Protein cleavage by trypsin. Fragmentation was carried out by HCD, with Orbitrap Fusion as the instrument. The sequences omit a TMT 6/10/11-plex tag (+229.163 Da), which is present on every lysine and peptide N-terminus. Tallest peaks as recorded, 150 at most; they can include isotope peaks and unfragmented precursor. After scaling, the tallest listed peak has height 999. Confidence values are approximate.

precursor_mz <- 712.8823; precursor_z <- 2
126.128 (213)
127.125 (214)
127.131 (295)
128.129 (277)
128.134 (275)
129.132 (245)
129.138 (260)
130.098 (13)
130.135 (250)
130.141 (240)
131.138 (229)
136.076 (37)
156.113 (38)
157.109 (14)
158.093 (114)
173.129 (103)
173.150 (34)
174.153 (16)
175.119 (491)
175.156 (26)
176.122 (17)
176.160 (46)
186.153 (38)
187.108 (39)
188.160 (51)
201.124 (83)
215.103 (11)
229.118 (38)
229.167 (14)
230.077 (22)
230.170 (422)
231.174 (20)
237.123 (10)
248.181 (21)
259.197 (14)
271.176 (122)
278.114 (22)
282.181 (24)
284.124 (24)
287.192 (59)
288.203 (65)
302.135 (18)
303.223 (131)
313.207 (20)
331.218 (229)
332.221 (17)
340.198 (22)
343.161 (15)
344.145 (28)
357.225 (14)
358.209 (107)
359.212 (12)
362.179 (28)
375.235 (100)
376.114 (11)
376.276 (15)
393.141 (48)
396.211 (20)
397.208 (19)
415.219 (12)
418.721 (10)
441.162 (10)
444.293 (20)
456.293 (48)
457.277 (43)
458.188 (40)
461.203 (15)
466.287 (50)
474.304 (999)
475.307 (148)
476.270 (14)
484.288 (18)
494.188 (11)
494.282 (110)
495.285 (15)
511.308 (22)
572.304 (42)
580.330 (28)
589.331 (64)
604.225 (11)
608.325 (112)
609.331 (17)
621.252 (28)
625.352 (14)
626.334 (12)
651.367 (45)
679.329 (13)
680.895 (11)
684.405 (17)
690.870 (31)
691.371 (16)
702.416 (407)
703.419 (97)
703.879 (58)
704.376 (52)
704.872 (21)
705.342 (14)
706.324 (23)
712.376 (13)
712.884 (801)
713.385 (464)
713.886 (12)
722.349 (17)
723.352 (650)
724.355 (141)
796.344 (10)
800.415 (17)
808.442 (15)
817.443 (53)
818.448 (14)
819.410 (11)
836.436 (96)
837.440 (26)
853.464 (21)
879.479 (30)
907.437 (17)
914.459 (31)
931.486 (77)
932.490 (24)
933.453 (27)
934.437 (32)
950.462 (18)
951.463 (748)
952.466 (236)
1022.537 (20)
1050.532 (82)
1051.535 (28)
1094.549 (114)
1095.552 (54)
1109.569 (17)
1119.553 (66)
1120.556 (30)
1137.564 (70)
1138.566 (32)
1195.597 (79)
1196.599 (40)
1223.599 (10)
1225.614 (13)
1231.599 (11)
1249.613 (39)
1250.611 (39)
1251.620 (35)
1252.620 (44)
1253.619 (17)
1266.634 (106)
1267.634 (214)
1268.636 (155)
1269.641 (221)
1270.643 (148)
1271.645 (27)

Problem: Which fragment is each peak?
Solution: y1 (175.119) | y2 (288.203) | y3 (375.235) | y4 (474.304) | y5 (589.331) | y6 (702.416) | y7 (817.443) | y8 (931.486) | y9 (1094.549) | b1 (331.218) | b2 (494.282) | b3 (608.325) | b4 (723.352) | b5 (836.436) | b6 (951.463) | b7 (1050.532) | b8 (1137.564) | y1-H2O (157.109) | y1-NH3 (158.093) | y2-NH3 (271.176) | y3-H2O (357.225) | y3-NH3 (358.209) | y4-H2O (456.293) | y4-NH3 (457.277) | y5-NH3 (572.304) | y6-H2O (684.405) | y7-NH3 (800.415) | y8-NH3 (914.459) | b2-H2O (476.270) | b4-H2O (705.342) | b4-NH3 (706.324) | b5-NH3 (819.410) | b6-H2O (933.453) | b6-NH3 (934.437) | b8-H2O (1119.553) | a1 (303.223) | a2 (466.287) | a3 (580.330) | a5 (808.442) | a7 (1022.537) | a8 (1109.569) | precursor-H2O++ (703.879) | precursor++ (712.884) | internal-SL-CO (173.129) | internal-VS (187.108) | internal-SL (201.124) | internal-DV (215.103) | internal-DL (229.118) | internal-ND (230.077) | internal-YN (278.114) | internal-DVS-H2O (284.124) | internal-DVS (302.135) | internal-NDL (343.161) | internal-DLD (344.145) | internal-YND (393.141) | internal-LDVS (415.219) | internal-NDLD (458.188) | Imm-Y (136.076) | tag ion (230.170) | tag reporter (126.128) | tag reporter (127.125) | tag reporter (127.131) | tag reporter (128.129) | tag reporter (128.134) | tag reporter (129.132) | tag reporter (129.138) | tag reporter (130.135) | tag reporter (130.141) | tag reporter (131.138) | y1 isotope (176.122) | tag ion isotope (231.174) | b1 isotope (332.221) | y3-NH3 isotope (359.212) | y4 isotope (475.307) | b2 isotope (495.285) | b3 isotope (609.331) | y6 isotope (703.419) | precursor-H2O++ isotope (704.376) | precursor-H2O++ 2nd isotope (704.872) | precursor++ isotope (713.385) | precursor++ 2nd isotope (713.886) | b4 isotope (724.355) | y7 isotope (818.448) | b5 isotope (837.440) | y8 isotope (932.490) | b6 isotope (952.466) | b7 isotope (1051.535) | y9 isotope (1095.552) | b8-H2O isotope (1120.556) | b8 isotope (1138.566)

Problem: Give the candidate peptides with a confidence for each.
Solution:
- TYNDLDVSLR	0.99

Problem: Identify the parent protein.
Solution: LD22662p (SNF4Agamma, Q9VDD2), residues 1148 to 1157.